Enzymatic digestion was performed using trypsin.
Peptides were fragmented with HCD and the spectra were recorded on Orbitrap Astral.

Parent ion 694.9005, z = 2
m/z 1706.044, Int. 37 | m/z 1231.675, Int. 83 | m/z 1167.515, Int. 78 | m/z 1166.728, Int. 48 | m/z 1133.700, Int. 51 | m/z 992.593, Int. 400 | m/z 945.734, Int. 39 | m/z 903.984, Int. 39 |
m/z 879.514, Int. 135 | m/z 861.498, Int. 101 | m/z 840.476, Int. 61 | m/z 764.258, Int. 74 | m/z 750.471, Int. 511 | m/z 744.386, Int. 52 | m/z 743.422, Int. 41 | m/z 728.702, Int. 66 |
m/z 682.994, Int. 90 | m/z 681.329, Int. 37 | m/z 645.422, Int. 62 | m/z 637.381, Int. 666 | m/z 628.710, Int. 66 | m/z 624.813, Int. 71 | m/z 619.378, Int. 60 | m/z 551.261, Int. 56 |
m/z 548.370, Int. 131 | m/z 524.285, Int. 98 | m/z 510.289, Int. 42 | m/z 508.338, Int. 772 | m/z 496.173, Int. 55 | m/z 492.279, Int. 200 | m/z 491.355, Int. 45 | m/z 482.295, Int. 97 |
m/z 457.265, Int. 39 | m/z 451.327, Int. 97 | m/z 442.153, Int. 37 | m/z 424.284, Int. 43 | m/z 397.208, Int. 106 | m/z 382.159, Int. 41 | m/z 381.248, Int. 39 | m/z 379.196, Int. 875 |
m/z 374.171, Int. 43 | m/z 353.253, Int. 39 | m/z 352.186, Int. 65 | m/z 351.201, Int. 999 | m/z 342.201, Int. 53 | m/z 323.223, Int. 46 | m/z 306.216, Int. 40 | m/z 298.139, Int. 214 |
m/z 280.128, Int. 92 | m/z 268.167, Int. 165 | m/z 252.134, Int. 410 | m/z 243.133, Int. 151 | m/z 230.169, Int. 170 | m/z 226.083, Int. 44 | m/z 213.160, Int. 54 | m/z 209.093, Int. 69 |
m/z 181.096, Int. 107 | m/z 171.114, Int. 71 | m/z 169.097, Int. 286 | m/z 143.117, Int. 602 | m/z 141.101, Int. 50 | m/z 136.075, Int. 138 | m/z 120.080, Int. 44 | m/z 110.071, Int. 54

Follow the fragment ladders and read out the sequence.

The precursor appears at m/z 694.9005 with charge 2+; its neutral mass is 1387.786 Da.

y fragments, read from the C-terminus, starting with one water and one proton (19.018):
y1 451.327: +432.309 = K(+304.21)
y2 508.338: +57.011 = G
y3 637.381: +129.043 = E
y4 750.471: +113.090 = L/I
y5 879.514: +129.043 = E
y6 992.593: +113.079 = L/I
Spacing between the final y ion and MH+: 396.20 = an open gap

b series, N-terminal end first, starting from the mass of a proton (1.007):
b ion 298.139: +297.132 = an open gap
b ion 397.208: +99.069 = V
b ion 510.289: +113.081 = L/I

Result: [gap 297.132]VLELEGK(tmtpro), incomplete where a mass is shown. Read L as L or I.

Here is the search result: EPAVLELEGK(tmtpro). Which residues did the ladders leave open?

297.132: EPA, 297.132 by calculation
Calculated mass 1387.788 Da; observed 1387.786 Da.

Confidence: very high
Fragment ions:
- 141.101: int. PA-CO
- 143.117: int. AV-CO
- 169.097: int. PA
- 171.114: int. AV
- 209.093: b2-H2O
- 213.160: int. VL
- 243.133: int. LE
- 268.167: int. PAV
- 280.128: b3-H2O
- 298.139: b3
- 342.201: int. VLE
- 379.196: b4-H2O
- 381.248: int. PAVL
- 397.208: b4
- 451.327: y1
- 482.295: a5
- 492.279: b5-H2O
- 508.338: y2
- 510.289: b5
- 619.378: y3-H2O
- 637.381: y3
- 750.471: y4
- 861.498: y5-H2O
- 879.514: y5
- 992.593: y6